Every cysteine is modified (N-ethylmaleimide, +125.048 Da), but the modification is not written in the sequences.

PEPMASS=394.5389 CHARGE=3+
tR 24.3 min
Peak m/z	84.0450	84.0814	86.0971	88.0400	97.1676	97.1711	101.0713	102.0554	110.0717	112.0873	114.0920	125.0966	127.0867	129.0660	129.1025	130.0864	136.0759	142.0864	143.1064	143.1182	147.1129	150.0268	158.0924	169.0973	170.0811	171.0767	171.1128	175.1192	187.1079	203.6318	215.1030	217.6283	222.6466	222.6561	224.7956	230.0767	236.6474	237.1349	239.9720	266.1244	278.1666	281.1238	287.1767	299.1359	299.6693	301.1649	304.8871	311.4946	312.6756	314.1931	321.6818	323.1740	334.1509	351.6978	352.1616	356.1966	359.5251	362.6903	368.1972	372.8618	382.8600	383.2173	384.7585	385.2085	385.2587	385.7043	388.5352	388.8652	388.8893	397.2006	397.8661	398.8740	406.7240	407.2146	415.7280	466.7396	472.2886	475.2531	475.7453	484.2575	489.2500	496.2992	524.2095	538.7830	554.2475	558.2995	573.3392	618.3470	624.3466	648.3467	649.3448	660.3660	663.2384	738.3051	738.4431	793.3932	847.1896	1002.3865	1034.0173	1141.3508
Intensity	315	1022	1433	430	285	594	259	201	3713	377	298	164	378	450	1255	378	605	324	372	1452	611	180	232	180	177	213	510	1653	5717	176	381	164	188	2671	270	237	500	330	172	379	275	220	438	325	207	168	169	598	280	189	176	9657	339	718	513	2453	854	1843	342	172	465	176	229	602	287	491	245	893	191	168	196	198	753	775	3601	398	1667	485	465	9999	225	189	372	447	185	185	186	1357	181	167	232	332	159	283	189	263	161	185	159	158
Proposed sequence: DVHQEELRR (99%)
Chemical formula: C48H80N18O17
Monoisotopic mass: 1180.5949 Da
Precursor mass error: -0.0 ppm
Intensity explained: 65%
Cleavages seen: 7 of 8
Protein: TIM2 protein (timeout, Q9NAX2)
Location: 768-776
Interpreted peaks:
  84.0450 imm. E-18
  86.0971 imm. L/I
  88.0400 a1
  101.0713 imm. Q
  102.0554 imm. E
  110.0717 imm. H
  112.0873 imm. R-17
  158.0924 y1-17
  175.1192 y1
  187.1079 a2
  215.1030 b2
  222.6561 y3^2+
  237.1349 int VH
  266.1244 int HQ
  287.1767 y4^2+
  314.1931 y2-17
  323.1740 y7^3+
  334.1509 b3-18
  351.6978 y5^2+
  352.1616 b3
  356.1966 y8^3+
  388.5352 precursor-18^3+
  388.8652 precursor-17^3+
  406.7240 y6-18^2+
  407.2146 y6-17^2+
  415.7280 y6^2+
  475.2531 y7-18^2+
  475.7453 y7-17^2+
  484.2575 y7^2+
  524.2095 int HQEE
  738.3051 b6

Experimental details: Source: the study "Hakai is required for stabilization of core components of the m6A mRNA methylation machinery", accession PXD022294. Species sampled: Drosophila melanogaster. Enzyme: trypsin. Instrument: Q Exactive Plus, HCD.